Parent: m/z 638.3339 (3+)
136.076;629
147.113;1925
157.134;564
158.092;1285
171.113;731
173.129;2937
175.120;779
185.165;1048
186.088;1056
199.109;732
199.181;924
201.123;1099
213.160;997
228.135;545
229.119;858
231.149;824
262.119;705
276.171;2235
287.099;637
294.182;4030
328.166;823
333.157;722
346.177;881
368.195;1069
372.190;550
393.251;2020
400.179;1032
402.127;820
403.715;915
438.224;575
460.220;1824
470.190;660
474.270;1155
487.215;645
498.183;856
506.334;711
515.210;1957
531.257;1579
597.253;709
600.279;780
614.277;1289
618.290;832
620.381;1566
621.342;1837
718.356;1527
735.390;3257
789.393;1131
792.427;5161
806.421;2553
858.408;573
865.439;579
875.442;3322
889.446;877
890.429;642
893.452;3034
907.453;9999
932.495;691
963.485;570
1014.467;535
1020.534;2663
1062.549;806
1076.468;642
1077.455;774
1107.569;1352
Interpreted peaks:
  147.11 y(1)
  294.18 y(2)
  393.25 y(3)
  506.33 y(4)
  620.38 y(5)
  792.43 y(7)
  907.45 y(8)
  1020.53 y(9)
  1107.57 y(10)
  276.17 b(2)
  474.27 b(4)
  621.34 b(5)
  735.39 b(6)
  368.20 b(6)++
  806.42 b(7)
  403.72 b(7)++
  893.45 b(8)
  889.45 y(8)-H2O
  890.43 y(8)-NH3
  718.36 b(6)-NH3
  789.39 b(7)-NH3
  875.44 b(8)-H2O
  438.22 b(8)-H2O++
  158.09 NA-CO internal
  171.11 PT-CO internal
  173.13 SL-CO internal
  185.17 LV-CO internal
  186.09 NA internal
  199.11 PT internal
  201.12 SL internal
  213.16 LV internal
  228.14 NL internal
  229.12 LD internal
  262.12 FN internal
  287.10 GDN internal
  328.17 FPT-H2O internal
  333.16 FNA internal
  346.18 FPT internal
  402.13 DGDN internal
  460.22 PTFN internal
  531.26 PTFNA internal
  618.29 PTFNAS internal
Rank 1: KFPTFNASLDGDNLVFK
Reliability: 99%
Modified residues: none | Error: +3.6 ppm | Matched intensity: 81% | Measured neutral mass: 1911.980 Da | Order not shown by the fragments: K1-F2, P3-T4, G11-D12

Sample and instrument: Organism(s): Burkholderia sp. H5.7(2011). Sample conditions: strain: SRS-46; genome: SAMN08567954; material: cells; treatment: untreated (no uranium); dose: 0 µM uranium; time: 1 day; medium: 4 M medium with 0.04% yeast extract. Protein cleavage by trypsin. Data acquired on Q Exactive.